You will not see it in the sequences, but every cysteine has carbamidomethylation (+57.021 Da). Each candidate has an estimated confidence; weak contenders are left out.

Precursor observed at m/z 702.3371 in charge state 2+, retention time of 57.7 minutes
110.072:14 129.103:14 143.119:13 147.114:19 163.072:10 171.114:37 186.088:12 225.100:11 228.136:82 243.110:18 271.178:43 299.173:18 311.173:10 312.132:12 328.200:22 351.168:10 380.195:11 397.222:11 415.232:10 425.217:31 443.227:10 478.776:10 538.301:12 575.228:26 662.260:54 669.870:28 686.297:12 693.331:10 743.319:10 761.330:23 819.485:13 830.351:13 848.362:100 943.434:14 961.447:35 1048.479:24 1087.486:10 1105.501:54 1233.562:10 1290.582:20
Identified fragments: 848.362 is y9, 228.136 is b3, 1105.501 is y12, 662.260 is y7, 271.178 is a4, 171.114 is b2, 961.447 is y10, 425.217 is b6-H2O, 575.228 is y6, 1048.479 is y11, 761.330 is y8, 1290.582 is y15, 243.110 is int(GGAG), 299.173 is b4, 943.434 is y10-H2O, 110.072 is immonium H, 143.119 is a2, 830.351 is y9-H2O, 538.301 is b7-H2O, 186.088 is int(GGA), 312.132 is int(SHS), 225.100 is int(SH), 443.227 is b6, 1233.562 is y14, 1087.486 is y12-H2O, 163.072 is y2, 415.232 is a6, 693.331 is p-H2O++, 743.319 is y8-H2O
Suggested sequence: LGGAGSISVSHSGMGS
P(correct): 99%
Not ruled out: -
PTMs: none
Chemical formula: C56H94N18O22S
Monoisotopic mass: 1402.6511 Da
Mass error: +6.1 ppm
Bond coverage: 11 of 15
Taxon: Homo sapiens
Measured neutral mass: 1402.660 Da
Order not fixed by the main ion series: H11-M14, G15-S16

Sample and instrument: The sample material stems from Homo sapiens. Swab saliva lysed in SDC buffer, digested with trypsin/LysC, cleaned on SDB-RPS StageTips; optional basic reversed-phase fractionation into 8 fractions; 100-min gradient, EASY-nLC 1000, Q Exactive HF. The sample: material: saliva; clinical group: healthy; fraction: 2. The fragmentation method was HCD.